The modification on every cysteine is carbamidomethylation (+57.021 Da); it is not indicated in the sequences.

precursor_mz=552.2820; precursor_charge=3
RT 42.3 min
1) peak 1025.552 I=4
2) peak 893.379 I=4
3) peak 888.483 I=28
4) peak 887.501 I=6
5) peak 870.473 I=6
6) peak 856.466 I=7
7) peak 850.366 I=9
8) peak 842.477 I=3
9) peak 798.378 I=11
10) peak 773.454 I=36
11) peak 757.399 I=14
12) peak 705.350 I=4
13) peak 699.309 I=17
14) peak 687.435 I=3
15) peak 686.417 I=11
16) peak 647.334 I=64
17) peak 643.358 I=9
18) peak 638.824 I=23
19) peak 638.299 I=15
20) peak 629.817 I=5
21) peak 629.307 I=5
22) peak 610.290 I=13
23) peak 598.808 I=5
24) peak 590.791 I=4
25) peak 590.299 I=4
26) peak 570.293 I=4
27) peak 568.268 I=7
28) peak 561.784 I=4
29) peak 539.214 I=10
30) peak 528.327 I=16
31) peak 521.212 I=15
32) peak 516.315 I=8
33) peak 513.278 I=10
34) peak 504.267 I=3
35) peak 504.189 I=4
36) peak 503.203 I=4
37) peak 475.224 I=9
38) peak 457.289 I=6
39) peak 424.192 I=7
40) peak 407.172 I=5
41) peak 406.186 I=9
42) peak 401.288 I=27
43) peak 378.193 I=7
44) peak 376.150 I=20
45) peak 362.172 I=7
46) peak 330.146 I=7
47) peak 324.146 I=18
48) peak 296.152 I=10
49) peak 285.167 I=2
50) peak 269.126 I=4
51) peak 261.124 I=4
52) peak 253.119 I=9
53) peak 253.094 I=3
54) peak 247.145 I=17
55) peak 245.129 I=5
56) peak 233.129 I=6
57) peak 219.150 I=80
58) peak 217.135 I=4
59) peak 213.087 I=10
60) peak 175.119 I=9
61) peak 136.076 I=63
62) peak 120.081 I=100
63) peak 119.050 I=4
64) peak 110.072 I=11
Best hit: FVDPGNHN(+0.98)SGIDLLR, 0.98
PTMs: deamidation on N8 | Mass error: +7.9 ppm | Intensity explained: 58% | Cleavages seen: 11 of 14 | Residues the ladder does not order: F1-V2, G10-I11
Peaks accounted for: imm(F) = 120.081; a_2 = 219.150; y_12²⁺ = 647.334; y_7 = 773.454; y_8 = 888.483; y_3 = 401.288; y_12-NH3²⁺ = 638.824; b_2 = 247.145; int PGNHN(+0.98) = 521.212; imm(H) = 110.072; y_6 = 686.417; y_9²⁺ = 513.278; int DP = 213.087; y_1 = 175.119; int PGNH = 406.186; y_4 = 516.315; b_3 = 362.172; y_8-H2O = 870.473; y_11²⁺ = 598.808; y_10²⁺ = 570.293; y_11-NH3²⁺ = 590.299; y_10-NH3²⁺ = 561.784; y_9 = 1025.552; int PGN = 269.126; int HN(+0.98) = 253.094; y_9-H2O²⁺ = 504.267

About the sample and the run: The origin of the sample is Homo sapiens. Digestion: trypsin. The data were collected using HCD fragmentation.